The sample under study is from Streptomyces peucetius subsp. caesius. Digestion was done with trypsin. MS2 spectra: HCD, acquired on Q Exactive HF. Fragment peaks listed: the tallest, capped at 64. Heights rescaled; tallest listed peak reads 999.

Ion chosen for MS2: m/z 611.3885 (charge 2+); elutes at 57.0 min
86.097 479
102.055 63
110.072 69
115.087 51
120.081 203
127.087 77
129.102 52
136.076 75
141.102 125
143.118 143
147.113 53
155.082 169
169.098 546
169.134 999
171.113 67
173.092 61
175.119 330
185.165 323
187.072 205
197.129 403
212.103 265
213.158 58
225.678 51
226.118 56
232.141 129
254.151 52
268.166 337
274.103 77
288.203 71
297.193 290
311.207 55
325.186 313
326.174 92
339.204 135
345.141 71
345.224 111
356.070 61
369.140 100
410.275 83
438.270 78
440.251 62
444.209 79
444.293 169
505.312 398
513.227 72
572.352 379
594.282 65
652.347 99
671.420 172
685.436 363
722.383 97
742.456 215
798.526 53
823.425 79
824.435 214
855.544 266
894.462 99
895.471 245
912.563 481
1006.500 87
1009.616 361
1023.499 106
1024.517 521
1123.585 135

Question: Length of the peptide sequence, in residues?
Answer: The peptide is 12 residues long.

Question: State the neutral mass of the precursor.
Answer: The value is 1220.762 Da, the product of (m/z − 1.00728) and 2.

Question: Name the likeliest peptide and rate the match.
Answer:
1) VLPGGLIQVIGR (confidence 99%)

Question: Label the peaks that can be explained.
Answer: imm L/I 86.097; y1+ 175.119; a2+ 185.165; internal PGG 212.103; b2+ 213.158; y2+ 232.141; internal LPG 268.166; internal LPGG 325.186; y3+ 345.224; internal PGGLI 438.270; y4+ 444.293; y10++ 505.312; y5+ 572.352; y6+ 685.436; y7+ 798.526; y8+ 855.544; y9+ 912.563; y10+ 1009.616

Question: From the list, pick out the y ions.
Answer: y1, y2, y3, y4, y5, y6, y7, y8, y9 and y10.

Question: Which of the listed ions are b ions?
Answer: b2.

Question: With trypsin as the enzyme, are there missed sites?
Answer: None.

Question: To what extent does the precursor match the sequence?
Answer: Theory gives m/z 611.3875; the error is then +1.6 ppm.